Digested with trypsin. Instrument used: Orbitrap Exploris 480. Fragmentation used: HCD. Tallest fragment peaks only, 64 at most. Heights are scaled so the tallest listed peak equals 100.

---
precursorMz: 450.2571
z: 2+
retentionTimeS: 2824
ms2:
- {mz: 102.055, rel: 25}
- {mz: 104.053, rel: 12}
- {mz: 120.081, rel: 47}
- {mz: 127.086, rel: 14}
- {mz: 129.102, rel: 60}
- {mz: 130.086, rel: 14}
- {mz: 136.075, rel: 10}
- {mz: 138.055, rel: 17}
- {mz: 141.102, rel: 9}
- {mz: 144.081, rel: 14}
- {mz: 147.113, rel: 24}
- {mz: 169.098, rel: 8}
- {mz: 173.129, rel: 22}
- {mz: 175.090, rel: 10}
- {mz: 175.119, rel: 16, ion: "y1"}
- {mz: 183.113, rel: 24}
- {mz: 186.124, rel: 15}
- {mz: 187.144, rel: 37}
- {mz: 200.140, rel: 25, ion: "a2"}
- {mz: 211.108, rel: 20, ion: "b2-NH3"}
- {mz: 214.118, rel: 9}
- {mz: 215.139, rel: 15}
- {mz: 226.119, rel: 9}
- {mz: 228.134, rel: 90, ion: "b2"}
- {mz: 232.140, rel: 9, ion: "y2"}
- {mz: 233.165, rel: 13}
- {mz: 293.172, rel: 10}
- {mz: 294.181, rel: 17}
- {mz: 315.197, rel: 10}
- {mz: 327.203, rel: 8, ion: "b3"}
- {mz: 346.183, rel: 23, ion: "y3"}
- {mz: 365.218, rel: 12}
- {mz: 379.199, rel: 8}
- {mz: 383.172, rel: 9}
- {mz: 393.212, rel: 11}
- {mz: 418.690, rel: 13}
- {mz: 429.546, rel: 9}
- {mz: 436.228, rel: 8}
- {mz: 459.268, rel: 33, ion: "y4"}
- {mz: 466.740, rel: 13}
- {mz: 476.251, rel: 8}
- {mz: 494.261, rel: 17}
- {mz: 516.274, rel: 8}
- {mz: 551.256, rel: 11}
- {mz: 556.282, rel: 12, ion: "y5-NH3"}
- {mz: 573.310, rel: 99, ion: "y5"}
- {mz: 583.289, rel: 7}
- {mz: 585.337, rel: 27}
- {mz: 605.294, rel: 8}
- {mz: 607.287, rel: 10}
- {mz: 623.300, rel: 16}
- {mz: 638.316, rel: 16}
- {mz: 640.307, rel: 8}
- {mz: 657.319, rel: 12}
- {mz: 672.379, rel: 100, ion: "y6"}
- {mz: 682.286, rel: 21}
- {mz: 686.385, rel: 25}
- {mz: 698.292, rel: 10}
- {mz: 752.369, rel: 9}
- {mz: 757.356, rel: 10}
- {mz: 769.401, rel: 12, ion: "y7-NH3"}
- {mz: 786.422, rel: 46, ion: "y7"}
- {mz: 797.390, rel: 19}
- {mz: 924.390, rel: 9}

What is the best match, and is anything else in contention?
LNVNLNGR, near certain
Apparently also in the isolation window: ANKLDDAEEAFK (3+), giving y1 147.11, y2 294.18, y3 365.22, y4 494.26, y5 623.30, b6 657.32, y8 924.39